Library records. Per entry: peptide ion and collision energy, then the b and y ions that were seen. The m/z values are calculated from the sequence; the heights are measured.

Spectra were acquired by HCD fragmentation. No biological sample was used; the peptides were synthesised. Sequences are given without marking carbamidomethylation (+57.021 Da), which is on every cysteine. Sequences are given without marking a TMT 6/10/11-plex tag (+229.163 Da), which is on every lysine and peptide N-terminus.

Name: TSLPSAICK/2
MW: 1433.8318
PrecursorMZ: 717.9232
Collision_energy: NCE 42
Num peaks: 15
331.2179 40 b1
376.2757 29 y1
418.2499 100 b2
531.3340 36 b3
536.3064 39 y2
628.3867 2 b4
649.3904 12 y3
715.4188 9 b5
720.4276 7 y4
786.4559 12 b6
807.4596 6 y5
899.5400 4 b7
904.5123 32 y6
1017.5964 2 y7
1104.6284 3 y8

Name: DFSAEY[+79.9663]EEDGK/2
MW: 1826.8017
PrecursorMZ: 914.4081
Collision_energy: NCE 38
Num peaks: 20
345.1971 64 b1
376.2757 16 y1
433.2972 100 y2
492.2656 23 b2
548.3242 16 y3
579.2976 26 b3
650.3347 15 b4
677.3668 12 y4
779.3773 23 b5
806.4093 7 y5
1022.4070 6 b6
1049.4390 5 y6
1151.4496 6 b7
1178.4816 2 y7
1249.5187 5 y8
1280.4922 4 b8
1336.5508 5 y9
1395.5190 11 b9
1452.5405 1 b10
1483.6191 5 y10

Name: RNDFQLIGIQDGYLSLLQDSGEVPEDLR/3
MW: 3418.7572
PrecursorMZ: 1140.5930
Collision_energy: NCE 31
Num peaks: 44
175.1190 12 y1
288.2030 100 y2
308.1742 9 b3(2+)
386.2713 4 b1
403.2299 8 y3
445.7377 4 b5(2+)
502.2798 14 b6(2+)
558.8218 18 b7(2+)
587.3325 28 b8(2+)
615.3412 27 b3
629.3253 82 y5
643.8746 17 b9(2+)
707.9039 17 b10(2+)
728.3937 23 y6
762.4096 4 b4
765.4173 90 b11(2+)
793.9280 17 b12(2+)
857.4363 9 y7
875.4597 48 b13(2+)
890.4682 12 b5
914.4578 18 y8
932.0018 32 b14(2+)
975.5178 47 b15(2+)
1001.4898 51 y9
1003.5522 18 b6
1032.0598 39 b16(2+)
1088.6018 34 b17(2+)
1116.5167 38 y10
1152.6311 17 b18(2+)
1173.6577 12 b8
1210.1445 25 b19(2+)
1244.5753 51 y11
1253.6606 6 b20(2+)
1286.7418 10 b9
1346.6926 13 b22(2+)
1357.6594 35 y12
1396.2268 17 b23(2+)
1414.8004 4 b10
1470.7434 9 y13
1529.8274 12 b11
1557.7755 21 y14
1566.7880 10 b26(2+)
1670.8595 9 y15
1890.9443 6 y17